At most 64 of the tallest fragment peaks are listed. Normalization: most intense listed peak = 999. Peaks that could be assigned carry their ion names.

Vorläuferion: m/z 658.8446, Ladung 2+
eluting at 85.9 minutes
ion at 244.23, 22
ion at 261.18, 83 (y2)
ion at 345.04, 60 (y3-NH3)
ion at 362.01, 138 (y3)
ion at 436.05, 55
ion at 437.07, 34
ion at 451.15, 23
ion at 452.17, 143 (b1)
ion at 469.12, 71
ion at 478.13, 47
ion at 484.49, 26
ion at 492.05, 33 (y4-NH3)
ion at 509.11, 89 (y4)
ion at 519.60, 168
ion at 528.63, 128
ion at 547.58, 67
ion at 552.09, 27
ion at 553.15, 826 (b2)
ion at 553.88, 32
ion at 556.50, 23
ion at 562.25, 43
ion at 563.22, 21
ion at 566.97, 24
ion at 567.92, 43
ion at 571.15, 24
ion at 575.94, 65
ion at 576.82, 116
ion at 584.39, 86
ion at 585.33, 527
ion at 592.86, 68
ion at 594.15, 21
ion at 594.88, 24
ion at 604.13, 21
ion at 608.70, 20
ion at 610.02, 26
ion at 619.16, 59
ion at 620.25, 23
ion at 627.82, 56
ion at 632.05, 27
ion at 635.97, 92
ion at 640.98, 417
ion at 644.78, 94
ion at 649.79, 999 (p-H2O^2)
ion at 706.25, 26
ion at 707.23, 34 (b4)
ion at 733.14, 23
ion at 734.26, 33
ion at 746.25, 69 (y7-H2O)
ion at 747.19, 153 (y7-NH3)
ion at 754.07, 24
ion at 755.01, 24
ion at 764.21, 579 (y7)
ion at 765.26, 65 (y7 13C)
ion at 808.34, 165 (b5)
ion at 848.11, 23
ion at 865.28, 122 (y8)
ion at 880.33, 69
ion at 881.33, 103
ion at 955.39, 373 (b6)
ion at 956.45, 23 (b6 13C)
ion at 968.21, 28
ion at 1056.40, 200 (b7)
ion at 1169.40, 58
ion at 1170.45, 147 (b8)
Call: [+304.2071]-FTPGTFTNQ
Assignment confidence: 99%
Mods: a TMTpro tag on the N-terminus
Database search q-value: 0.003
Residues whose order the peaks leave open: P3-G4

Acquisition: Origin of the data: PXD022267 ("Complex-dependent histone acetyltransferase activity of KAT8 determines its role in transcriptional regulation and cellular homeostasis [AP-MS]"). The sample was sourced from Homo sapiens. Sample details: strain: THP-1; material: cells, anti-FLAG immunoprecipitate; treatment: anti-FLAG pull-down; mixed bait: parental, FLAG-KANSL2, FLAG-KANSL3, FLAG-KAT8. Protein cleavage by trypsin. Acquisition details: instrument Orbitrap Fusion Lumos, fragmentation CID. Fragment tolerance: 0.5 m/z.